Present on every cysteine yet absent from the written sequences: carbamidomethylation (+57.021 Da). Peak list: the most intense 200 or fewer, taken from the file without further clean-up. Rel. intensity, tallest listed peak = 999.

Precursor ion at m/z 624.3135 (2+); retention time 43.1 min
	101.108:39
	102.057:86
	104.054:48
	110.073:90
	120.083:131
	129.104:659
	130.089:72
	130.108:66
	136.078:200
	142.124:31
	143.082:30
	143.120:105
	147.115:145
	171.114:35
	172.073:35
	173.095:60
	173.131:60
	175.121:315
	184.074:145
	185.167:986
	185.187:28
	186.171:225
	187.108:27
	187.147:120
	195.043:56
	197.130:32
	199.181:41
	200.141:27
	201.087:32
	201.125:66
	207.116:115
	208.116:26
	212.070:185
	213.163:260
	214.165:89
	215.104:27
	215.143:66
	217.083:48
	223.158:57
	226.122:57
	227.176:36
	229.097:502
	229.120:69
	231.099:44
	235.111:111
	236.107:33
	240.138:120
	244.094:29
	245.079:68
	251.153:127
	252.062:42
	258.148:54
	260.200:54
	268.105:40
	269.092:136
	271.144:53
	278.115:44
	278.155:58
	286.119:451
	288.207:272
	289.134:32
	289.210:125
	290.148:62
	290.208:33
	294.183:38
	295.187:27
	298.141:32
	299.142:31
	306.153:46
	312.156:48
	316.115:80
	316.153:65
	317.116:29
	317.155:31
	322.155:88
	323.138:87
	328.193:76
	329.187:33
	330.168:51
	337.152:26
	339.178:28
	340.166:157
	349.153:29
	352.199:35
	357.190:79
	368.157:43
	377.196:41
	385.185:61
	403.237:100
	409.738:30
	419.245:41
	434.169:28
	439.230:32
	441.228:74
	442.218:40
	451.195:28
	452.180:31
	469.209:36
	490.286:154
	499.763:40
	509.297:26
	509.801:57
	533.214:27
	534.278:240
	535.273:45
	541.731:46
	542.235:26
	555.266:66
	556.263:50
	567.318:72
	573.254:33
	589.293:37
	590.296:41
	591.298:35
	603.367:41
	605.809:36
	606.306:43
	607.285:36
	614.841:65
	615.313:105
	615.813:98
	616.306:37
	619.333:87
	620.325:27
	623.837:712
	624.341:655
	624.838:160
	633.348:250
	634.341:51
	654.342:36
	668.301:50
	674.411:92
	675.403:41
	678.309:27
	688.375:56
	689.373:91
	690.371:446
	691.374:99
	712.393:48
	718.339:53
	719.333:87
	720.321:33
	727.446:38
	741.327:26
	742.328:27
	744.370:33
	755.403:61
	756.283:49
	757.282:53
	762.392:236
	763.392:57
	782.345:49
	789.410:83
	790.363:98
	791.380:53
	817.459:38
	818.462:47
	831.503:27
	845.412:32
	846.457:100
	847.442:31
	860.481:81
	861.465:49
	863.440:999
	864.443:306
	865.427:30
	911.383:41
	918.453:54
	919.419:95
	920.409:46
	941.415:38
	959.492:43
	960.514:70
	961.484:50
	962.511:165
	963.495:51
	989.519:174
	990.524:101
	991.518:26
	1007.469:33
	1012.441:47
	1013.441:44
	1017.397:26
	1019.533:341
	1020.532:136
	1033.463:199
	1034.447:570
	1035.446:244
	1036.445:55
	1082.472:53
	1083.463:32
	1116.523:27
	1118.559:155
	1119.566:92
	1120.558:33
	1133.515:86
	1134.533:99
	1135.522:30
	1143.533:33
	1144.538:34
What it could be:
1. NNGVTEVMLDR	99%
Formula: C50H86N16O19S; Theoretical neutral mass: 1246.5976 Da; Intensity explained: 26%; Cleavages seen: 9 of 10; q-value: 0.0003; Taxon: Carnobacterium divergens; Precursor neutral mass: 1246.612 Da
Ion assignments:
863.440	y7
229.097	b2
286.119	b3
1019.533	y9
175.121	y1
864.443	y7 13C
633.348	y5
534.278	y4
762.392	y6
212.070	b2-17
962.511	y8
269.092	b3-17
1020.532	y9 13C
615.313	precursor-18^2+
403.237	y3
615.813	precursor-18^2+ 13C
102.057	imm. E
357.190	a4
290.148	y2
385.185	b4
763.392	y6 13C
271.144	int. NGV
330.168	int. VTE
104.054	imm. M
268.105	b3-18
469.209	b5-17
Probable co-eluting peptide: KEEADALLAMR/2 at m/z 623.84, with b2 258.148, y4 490.286, y6 674.411, y8 860.481, y9 989.519

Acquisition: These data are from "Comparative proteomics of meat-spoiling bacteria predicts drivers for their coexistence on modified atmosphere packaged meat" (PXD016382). Sample conditions: material: bacterial cells; medium: meat simulation medium; time: exponential growth phase. Protease for the digest: trypsin. Instrument and fragmentation method: Q Exactive HF-X, HCD.